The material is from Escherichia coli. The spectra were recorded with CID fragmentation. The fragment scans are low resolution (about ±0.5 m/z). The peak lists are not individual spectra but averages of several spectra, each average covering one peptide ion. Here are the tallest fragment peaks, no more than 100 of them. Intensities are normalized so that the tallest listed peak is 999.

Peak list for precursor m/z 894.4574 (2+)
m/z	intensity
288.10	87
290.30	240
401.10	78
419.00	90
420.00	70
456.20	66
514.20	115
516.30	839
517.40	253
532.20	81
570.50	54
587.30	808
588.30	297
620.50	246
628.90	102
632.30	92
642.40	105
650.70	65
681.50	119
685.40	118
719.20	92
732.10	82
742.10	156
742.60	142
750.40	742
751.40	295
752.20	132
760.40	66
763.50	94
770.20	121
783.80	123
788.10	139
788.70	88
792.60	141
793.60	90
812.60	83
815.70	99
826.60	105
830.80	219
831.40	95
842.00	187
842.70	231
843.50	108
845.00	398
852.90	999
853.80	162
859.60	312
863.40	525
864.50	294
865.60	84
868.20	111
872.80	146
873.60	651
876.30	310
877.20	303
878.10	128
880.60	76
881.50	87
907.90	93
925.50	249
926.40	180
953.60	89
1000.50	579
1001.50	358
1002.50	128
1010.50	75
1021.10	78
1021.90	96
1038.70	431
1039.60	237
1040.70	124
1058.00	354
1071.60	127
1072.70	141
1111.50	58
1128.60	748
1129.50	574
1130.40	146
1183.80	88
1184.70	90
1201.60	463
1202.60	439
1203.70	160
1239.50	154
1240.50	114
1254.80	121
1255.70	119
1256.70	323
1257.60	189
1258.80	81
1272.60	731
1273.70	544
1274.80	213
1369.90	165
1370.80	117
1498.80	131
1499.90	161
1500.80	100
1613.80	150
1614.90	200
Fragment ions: {"y4": 516.30, "y5": 587.30, "y10": 1128.60, "y6": 750.40, "b12": 1272.60, "y8": 1000.50, "y10 isotope": 1129.50, "b12 isotope": 1273.70, "y7": 863.40, "b11": 1201.60, "b11 isotope": 1202.60, "b10": 1038.70, "y8 isotope": 1001.50, "y11": 1256.70, "y5 isotope": 588.30, "y6 isotope": 751.40, "y7 isotope": 864.50, "y4 isotope": 517.40, "b9": 925.50, "y2": 290.30, "b10 isotope": 1039.60, "y11 isotope": 1257.60, "b9 isotope": 926.40, "b13 or y12": 1369.90, "y13++": 742.10, "b15": 1613.80, "y14++": 792.60, "b14": 1498.80, "y9": 1071.60, "y12++ or b13++": 685.40, "b6-H2O": 642.40, "y11++": 628.90, "b11-NH3": 1184.70, "b3-H2O": 288.10, "b5": 532.20, "a10": 1010.50, "a8": 760.40, "y10-NH3": 1111.50}
Best candidate: GFTLLQGAHLYAPEDR
Chance of being right: 99%
Mods: none
Molecular formula: C81H122N22O24
Monoisotopic mass: 1786.9002 Da
Species: Escherichia coli